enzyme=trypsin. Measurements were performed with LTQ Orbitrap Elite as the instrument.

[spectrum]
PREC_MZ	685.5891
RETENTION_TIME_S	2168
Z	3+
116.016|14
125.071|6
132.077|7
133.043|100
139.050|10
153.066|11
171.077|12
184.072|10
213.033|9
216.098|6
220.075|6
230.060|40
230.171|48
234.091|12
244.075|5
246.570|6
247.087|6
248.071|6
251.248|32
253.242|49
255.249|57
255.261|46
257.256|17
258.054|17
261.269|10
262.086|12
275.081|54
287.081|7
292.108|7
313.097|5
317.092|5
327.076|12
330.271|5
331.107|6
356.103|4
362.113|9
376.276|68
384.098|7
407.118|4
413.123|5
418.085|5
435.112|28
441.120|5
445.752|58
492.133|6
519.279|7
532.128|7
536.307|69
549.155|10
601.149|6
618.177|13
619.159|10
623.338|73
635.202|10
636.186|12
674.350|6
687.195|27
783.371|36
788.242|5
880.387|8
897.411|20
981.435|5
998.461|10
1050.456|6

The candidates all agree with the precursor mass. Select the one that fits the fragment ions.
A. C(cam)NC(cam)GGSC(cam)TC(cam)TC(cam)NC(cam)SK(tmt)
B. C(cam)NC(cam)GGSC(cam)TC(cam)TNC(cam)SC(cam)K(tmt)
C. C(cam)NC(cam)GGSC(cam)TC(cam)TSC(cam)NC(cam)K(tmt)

B
b and y ions matched to peaks: 9 for A, 11 for B and 9 for C.

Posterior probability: 99%
Peak assignments:
m/z 133.043: a1+
m/z 216.098: int(TN)
m/z 220.075: int(SC(cam)-CO)
m/z 230.060: int(SC(cam)-H2O)
m/z 230.171: cleaved tag
m/z 234.091: int(C(cam)T-CO)
m/z 244.075: int(C(cam)T-H2O)
m/z 247.087: a2+
m/z 248.071: int(SC(cam))
m/z 258.054: b2-NH3+
m/z 262.086: int(C(cam)T)
m/z 275.081: b2+
m/z 362.113: int(NC(cam)S)
m/z 376.276: y1+
m/z 407.118: a3+
m/z 418.085: b3-NH3+
m/z 435.112: b3+
m/z 492.133: b4+
m/z 519.279: y2-NH3+
m/z 532.128: b5-NH3+
m/z 536.307: y2+
m/z 549.155: b5+
m/z 618.177: b6-H2O+
m/z 619.159: b6-NH3+
m/z 623.338: y3+
m/z 636.186: b6+
m/z 783.371: y4+
m/z 880.387: y5-NH3+
m/z 897.411: y5+
m/z 981.435: y6-NH3+
m/z 998.461: y6+